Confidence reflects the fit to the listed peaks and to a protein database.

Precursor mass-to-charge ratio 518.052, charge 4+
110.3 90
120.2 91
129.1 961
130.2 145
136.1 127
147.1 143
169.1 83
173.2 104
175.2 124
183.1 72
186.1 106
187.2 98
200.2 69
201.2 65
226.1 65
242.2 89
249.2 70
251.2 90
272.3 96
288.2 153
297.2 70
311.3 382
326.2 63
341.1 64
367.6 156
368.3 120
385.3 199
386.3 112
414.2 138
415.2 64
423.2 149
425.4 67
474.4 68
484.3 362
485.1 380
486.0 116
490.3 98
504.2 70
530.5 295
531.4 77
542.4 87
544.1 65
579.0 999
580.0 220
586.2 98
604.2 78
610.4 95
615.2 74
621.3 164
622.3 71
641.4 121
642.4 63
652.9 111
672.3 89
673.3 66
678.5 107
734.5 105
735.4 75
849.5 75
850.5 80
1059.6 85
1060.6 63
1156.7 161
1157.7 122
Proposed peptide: IKEASAQGKPPLDIHVLPR
Confidence in the match: 99%
Mods: none; Molecular formula: C93H157N27O26; Monoisotopic mass: 2068.1793 Da; Explained intensity: 43%; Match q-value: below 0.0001; Organism: Escherichia coli; Observed mass: 2068.179 Da; Order not fixed by the main ion series: A4-K9, P11-L12
Assignments: 110.3 immonium H, 175.2 y1, 186.1 b3^2, 242.2 b2, 272.3 y2, 311.3 y5^2, 385.3 y3, 414.2 a4, 484.3 y4, 530.5 y9^2, 579.0 y10^2, 621.3 y5, 622.3 y5 isotope, 652.9 y18^3, 734.5 y6, 849.5 y7, 850.5 y16^2, 1059.6 y9, 1060.6 y9 isotope, 1156.7 y10, 1157.7 y10 isotope

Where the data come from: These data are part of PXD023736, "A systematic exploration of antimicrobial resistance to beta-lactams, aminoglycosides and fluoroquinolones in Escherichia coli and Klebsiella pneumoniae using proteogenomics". Source species: Escherichia coli. Experimental condition: material: cell pellet; medium: Mueller-Hinton II broth; time: overnight culture. The peptides come from proteins digested with trypsin. Mass spectrometer: Orbitrap Fusion Lumos. Fragmentation method: HCD. Fragment m/z values are accurate only to about 0.5.